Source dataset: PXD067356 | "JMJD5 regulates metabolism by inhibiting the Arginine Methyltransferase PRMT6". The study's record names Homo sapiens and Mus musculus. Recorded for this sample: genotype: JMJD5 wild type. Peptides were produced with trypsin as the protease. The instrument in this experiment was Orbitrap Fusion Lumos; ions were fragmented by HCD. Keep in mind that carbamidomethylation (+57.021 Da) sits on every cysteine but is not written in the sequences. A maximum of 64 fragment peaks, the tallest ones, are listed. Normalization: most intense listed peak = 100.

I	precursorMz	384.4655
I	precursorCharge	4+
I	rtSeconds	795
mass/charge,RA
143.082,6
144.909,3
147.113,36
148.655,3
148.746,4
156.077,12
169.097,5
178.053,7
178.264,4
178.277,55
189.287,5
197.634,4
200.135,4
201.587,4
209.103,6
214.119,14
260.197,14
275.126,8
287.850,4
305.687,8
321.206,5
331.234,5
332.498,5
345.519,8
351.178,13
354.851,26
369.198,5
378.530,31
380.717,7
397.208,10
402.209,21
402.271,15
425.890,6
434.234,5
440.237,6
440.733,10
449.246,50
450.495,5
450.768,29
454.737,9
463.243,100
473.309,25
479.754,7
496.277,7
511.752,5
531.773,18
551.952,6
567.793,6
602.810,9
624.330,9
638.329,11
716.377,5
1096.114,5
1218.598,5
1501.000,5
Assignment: RVGRTMSHHAAALK
Confidence: fairly confident, 90%
Chemical formula: C64H111N25O17S | Calculated monoisotopic mass: 1533.8310 Da | Precursor mass error: +1.2 ppm | Share of listed intensity explained: 53% | Bonds covered: 6 of 13 | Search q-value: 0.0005 | Observed mass: 1533.833 Da
Interpreted peaks: 143.082 [AA internal], 147.113 [y1], 209.103 [HA internal], 214.119 [AAA internal], 260.197 [y2], 275.126 [HH internal], 305.687 [y6++], 331.234 [y3], 351.178 [HAAA internal], 354.851 [b9+++], 378.530 [b10+++], 402.209 [b11+++], 402.271 [y4], 425.890 [b12+++], 463.243 [b8++], 473.309 [y5], 531.773 [b9++], 602.810 [b11++], 638.329 [b12++]